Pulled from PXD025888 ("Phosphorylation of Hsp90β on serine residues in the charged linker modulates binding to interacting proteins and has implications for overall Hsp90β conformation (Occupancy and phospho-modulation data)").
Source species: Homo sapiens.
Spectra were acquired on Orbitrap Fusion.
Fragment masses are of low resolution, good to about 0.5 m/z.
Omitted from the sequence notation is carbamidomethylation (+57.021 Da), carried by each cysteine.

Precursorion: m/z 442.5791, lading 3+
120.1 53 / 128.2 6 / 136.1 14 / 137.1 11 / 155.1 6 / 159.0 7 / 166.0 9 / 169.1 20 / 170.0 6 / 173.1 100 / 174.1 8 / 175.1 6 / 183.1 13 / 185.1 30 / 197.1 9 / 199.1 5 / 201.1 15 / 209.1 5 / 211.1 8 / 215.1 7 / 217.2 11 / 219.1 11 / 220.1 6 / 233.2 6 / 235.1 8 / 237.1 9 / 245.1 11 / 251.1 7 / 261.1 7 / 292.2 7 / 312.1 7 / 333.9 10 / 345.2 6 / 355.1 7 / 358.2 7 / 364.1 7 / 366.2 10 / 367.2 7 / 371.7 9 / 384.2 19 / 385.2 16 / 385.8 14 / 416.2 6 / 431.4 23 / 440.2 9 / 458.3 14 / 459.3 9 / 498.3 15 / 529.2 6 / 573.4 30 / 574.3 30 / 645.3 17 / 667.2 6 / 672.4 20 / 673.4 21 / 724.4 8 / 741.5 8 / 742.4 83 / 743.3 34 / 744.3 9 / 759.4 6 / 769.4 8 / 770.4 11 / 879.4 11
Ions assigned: 120.1 [imm F]; 173.1 [a2]; 183.1 [b2-H2O]; 185.1 [y1]; 201.1 [b2]; 371.7 [y6++]; 385.2 [y3]; 431.4 [y7-H2O++]; 440.2 [y7++]; 498.3 [y4]; 645.3 [y5]; 724.4 [y6-H2O]; 742.4 [y6]; 743.3 [y6 13C]; 879.4 [y7]
Candidate: SLFVHPFLAER(+10.01), almost certain
Precursor mass error: -0.9 ppm
Species: Homo sapiens
Precursor neutral mass: 1324.715 Da